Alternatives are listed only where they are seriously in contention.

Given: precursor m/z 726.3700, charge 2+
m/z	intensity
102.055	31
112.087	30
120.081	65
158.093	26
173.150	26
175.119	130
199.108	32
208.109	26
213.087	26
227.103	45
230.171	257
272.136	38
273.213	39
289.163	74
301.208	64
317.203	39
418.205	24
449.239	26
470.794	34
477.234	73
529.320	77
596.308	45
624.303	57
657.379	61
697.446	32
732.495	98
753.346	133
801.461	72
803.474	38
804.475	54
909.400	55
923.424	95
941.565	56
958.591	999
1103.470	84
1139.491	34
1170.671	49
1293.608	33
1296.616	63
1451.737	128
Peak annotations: 102.055 is imm. E | 112.087 is imm. R-NH3 | 120.081 is imm. F | 158.093 is y1-NH3+ | 175.119 is y1+ | 230.171 is whole tag | 272.136 is y2-NH3+ | 273.213 is a1+ | 289.163 is y2+ | 301.208 is b1+ | 418.205 is y3+ | 529.320 is b3+ | 657.379 is b5+ | 923.424 is y8+ | 1451.737 is prec+
Assignment: [TMT6plex]-ALDGAFTEENR, 0.99
Mods: a TMT 6/10/11-plex tag on the N-terminus
Elemental formula: C59[13C]4H99N16[15N]O22
Monoisotopic mass: 1450.7255 Da
Error: -0.0 ppm
Cleavages seen: 6 of 10
From protein: Talin-1 (TLN1, Q9Y490)
Precursor neutral mass: 1450.725 Da
Stretches of unproven order: L2-D3, G4-A5, F6-E8

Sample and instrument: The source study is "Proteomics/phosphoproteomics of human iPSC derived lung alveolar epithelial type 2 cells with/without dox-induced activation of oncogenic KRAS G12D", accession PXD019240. The sample comes from Homo sapiens. The proteins were cleaved with trypsin. The measurements were made on Q Exactive HF-X. Where isotope peaks gave a fragment's charge, it was converted to its singly charged m/z.